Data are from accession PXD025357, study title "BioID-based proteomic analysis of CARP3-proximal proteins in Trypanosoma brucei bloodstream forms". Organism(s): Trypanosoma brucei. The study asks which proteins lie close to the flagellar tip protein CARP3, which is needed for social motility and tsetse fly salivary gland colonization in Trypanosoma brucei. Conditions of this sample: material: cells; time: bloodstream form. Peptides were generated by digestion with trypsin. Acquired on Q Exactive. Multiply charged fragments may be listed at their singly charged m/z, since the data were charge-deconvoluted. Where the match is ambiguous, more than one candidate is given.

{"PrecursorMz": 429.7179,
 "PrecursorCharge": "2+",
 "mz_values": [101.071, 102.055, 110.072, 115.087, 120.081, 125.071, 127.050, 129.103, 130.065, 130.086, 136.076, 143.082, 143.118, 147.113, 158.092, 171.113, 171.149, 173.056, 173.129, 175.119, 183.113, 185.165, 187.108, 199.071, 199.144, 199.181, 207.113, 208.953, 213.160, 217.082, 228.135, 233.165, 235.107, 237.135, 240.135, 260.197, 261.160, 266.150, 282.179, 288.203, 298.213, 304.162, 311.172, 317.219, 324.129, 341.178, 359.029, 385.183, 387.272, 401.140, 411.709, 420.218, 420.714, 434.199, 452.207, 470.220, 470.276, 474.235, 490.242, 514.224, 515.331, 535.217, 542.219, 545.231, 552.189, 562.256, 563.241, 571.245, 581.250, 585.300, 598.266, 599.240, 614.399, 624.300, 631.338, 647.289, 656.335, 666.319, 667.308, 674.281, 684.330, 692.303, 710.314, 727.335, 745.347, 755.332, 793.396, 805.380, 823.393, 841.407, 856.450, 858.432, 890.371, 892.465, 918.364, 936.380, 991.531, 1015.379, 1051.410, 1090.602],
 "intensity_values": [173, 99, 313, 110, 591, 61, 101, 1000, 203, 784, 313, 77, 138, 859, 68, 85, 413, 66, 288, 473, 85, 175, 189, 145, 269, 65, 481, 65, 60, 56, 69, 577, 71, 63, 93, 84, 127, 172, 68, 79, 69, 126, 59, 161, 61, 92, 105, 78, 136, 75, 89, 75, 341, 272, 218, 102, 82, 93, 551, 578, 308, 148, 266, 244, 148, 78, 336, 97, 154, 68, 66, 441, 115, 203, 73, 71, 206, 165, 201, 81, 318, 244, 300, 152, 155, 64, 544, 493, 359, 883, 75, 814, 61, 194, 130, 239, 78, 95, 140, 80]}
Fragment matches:
101.071	immonium Q
120.081	immonium F
129.103	y1-H2O
130.086	y1-NH3
147.113	y1
233.165	a2
260.197	y2
261.160	b2
317.219	y3
420.714	p-H2O^2
452.207	y4-H2O
470.220	y4
514.224	a4
542.219	b4
571.245	a5
581.250	y5-NH3
599.240	b5
727.335	y6-H2O
745.347	y6
858.432	p
Peptide call: LFQEGLK + an aluminium ion in place of three protons (+23.958 Da) (site open), 90%
Protein: Sodium stibogluconate resistance protein (Tb07.27E10.660, Q57ZF5) | Location: 15-21 | Species: Trypanosoma brucei | Precursor neutral mass: 857.421 Da